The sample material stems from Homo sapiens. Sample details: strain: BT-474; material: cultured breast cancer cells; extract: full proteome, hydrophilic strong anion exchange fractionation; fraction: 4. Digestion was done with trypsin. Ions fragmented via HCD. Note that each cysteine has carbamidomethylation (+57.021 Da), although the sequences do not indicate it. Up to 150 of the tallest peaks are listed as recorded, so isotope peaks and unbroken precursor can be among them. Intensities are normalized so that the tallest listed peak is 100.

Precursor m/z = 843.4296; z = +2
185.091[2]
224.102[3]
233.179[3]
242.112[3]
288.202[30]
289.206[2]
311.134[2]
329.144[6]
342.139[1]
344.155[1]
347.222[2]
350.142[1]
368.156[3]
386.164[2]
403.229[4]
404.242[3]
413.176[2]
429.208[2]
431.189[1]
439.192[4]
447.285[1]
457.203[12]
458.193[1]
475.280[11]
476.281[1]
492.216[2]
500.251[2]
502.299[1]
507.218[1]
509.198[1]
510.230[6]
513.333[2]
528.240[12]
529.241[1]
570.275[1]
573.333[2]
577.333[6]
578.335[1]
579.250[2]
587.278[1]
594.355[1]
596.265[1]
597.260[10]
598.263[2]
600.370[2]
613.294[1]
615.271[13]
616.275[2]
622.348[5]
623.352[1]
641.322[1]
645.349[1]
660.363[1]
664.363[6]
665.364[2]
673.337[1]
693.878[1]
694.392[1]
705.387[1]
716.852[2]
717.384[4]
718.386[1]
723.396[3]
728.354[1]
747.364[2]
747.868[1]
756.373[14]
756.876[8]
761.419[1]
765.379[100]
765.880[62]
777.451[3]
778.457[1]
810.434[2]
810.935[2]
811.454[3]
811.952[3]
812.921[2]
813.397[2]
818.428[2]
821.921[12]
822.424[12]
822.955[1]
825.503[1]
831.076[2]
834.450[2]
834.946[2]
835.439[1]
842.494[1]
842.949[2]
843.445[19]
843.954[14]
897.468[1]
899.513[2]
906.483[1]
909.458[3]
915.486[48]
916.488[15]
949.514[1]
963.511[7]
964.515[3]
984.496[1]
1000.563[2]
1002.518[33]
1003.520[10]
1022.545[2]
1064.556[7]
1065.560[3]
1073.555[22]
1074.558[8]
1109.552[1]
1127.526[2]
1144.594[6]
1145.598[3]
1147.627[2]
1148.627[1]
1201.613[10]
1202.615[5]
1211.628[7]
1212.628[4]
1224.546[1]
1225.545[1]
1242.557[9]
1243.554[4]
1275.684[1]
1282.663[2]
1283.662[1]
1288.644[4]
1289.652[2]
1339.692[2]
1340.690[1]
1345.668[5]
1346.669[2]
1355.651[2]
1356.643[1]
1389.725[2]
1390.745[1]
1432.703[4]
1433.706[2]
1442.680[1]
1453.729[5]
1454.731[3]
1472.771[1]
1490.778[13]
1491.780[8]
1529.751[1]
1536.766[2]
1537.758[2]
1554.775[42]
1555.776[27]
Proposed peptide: [Carbamyl]-LPSGSGAASPTGSAVDIR (99%)
Modifications: carbamylation on the N-terminus | Calculated mass: 1684.8380 Da | Explained intensity: 52% | Bonds covered: 16 of 17 | Protein's organism: Homo sapiens | Order not fixed by the main ion series: I17-R18
Peak annotations:
internal PS 185.091
internal PSG-H2O 224.102
internal PSG 242.112
y2 288.202
y2 13C 289.206
internal PSGS 329.144
internal PSGSG 386.164
y3 403.229
internal PSGSGA 457.203
y4 502.299
y5 573.333
b7 613.294
y6 660.363
y15²⁺ 673.337
y16²⁺ 716.852
y7 717.384
y7 13C 718.386
y17-H2O²⁺ 756.373
y17-H2O²⁺ 13C 756.876
y17²⁺ 765.379
y17²⁺ 13C 765.880
y8 818.428
y9-H2O 897.468
y9 915.486
y9 13C 916.488
y10 1002.518
y10 13C 1003.520
y11 1073.555
y11 13C 1074.558
y12 1144.594
y12 13C 1145.598
y13 1201.613
y13 13C 1202.615
y14 1288.644
y14 13C 1289.652
y15 1345.668
y15 13C 1346.669
y16 1432.703
y16 13C 1433.706
y17 1529.751